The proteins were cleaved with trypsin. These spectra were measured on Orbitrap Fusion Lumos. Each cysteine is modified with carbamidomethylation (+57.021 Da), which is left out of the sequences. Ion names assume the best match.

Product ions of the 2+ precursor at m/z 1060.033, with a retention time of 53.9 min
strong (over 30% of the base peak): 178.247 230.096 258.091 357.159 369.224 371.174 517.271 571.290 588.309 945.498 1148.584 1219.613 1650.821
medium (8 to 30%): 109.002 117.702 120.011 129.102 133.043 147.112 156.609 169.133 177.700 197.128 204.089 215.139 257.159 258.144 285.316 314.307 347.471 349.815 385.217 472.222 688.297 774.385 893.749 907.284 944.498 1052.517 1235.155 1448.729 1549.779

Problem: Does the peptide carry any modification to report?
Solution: Negative.

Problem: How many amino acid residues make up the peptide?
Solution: 19 residues long.

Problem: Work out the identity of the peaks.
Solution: y1-H2O at 129.102 | Imm-C(cam) at 133.043 | y1 at 147.112 | a2 at 169.133 | b2 at 197.128 | y2-H2O at 257.159 | y2-NH3 at 258.144 | b3 at 357.159 | int PCI at 371.174 | y3-H2O at 385.217 | int PCIT at 472.222 | y4 at 517.271 | b5 at 571.290 | y5 at 588.309 | int PCITTD at 688.297 | y6 at 774.385 | y8 at 944.498 | y10 at 1148.584 | y11 at 1219.613

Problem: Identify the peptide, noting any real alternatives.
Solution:
* VPCITTDLAGFGLWANQQK (99%)

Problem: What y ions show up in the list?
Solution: y1, y4, y5, y6, y8, y10 and y11.

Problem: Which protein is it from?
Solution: Glycogen synthase (PIOMA14_I_1600, A0A0S3UKR6), residues 472 to 490 (shared; other genes: 12).

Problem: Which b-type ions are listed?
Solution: b2, b3 and b5.